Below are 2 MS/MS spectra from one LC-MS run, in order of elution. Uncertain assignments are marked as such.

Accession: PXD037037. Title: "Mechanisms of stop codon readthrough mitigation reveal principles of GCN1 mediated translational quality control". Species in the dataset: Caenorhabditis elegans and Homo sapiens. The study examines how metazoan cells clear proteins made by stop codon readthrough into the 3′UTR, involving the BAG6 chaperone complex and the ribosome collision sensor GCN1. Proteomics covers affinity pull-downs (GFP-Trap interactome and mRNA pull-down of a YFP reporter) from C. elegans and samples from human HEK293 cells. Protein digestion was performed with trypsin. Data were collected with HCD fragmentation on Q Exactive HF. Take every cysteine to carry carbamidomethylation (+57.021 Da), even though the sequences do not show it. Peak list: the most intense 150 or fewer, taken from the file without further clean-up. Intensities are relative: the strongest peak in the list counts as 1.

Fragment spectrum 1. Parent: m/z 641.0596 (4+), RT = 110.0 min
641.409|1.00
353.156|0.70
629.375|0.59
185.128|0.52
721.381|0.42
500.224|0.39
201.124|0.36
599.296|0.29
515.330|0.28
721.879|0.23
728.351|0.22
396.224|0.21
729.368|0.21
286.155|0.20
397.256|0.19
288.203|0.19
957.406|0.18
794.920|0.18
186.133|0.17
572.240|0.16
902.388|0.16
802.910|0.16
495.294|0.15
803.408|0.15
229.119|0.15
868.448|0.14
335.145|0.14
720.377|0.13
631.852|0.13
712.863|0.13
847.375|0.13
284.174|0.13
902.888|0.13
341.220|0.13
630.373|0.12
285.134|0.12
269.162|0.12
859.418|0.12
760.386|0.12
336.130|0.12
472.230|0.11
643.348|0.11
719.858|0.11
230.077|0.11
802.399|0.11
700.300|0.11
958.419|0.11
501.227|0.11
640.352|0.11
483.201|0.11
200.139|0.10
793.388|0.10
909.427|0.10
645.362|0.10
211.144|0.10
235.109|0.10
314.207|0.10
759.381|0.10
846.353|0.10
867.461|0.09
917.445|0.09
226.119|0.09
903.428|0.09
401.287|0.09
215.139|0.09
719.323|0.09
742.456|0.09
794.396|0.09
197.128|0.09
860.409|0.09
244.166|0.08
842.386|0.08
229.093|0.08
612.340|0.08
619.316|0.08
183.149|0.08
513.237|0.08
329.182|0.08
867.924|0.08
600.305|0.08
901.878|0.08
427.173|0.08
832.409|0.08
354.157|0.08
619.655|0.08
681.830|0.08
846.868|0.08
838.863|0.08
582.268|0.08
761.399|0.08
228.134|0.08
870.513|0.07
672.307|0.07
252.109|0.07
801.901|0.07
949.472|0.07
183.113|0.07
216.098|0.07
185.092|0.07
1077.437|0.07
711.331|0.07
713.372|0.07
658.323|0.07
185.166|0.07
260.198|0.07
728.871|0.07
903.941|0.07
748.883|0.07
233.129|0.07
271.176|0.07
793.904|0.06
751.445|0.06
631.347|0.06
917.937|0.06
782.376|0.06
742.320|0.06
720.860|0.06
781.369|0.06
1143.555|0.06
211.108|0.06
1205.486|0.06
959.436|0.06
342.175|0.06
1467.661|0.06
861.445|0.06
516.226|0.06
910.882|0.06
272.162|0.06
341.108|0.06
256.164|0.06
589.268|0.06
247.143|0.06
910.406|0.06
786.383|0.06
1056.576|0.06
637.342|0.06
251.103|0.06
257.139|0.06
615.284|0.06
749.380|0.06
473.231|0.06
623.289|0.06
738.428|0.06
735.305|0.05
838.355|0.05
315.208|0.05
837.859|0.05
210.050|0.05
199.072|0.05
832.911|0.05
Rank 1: not identified

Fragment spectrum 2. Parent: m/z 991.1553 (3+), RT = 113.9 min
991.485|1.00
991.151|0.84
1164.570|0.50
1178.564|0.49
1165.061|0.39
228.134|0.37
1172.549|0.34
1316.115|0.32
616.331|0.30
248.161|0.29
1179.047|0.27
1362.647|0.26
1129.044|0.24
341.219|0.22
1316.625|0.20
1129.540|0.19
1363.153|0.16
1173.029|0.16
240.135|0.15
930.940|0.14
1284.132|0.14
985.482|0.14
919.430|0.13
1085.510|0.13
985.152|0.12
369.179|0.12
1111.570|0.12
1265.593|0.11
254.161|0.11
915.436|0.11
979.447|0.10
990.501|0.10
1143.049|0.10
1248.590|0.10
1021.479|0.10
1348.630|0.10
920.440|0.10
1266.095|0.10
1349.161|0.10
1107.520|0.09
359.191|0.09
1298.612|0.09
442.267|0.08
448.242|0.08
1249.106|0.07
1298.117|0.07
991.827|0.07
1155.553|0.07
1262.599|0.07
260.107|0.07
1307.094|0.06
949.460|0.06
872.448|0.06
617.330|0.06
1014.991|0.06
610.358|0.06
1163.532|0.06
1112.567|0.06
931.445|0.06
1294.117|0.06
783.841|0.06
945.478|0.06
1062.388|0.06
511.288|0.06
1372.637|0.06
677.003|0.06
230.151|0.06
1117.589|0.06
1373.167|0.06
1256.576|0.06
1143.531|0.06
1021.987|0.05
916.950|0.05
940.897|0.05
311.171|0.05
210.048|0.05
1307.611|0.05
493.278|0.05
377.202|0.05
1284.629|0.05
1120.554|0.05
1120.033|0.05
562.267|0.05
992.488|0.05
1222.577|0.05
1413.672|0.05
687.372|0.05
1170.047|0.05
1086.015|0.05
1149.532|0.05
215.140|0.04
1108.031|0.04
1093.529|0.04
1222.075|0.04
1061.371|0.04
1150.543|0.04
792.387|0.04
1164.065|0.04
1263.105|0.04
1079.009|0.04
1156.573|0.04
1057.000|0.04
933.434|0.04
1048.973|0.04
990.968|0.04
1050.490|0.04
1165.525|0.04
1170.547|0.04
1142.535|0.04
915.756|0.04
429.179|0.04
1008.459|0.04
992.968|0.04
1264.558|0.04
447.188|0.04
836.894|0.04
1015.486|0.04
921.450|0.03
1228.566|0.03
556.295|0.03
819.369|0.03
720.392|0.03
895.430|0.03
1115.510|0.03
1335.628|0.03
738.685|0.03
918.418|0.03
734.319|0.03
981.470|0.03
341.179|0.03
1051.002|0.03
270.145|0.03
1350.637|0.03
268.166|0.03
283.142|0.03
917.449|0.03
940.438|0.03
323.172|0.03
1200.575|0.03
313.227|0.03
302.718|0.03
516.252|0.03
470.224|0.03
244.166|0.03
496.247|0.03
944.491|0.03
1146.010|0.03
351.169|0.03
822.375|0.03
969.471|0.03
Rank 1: unknown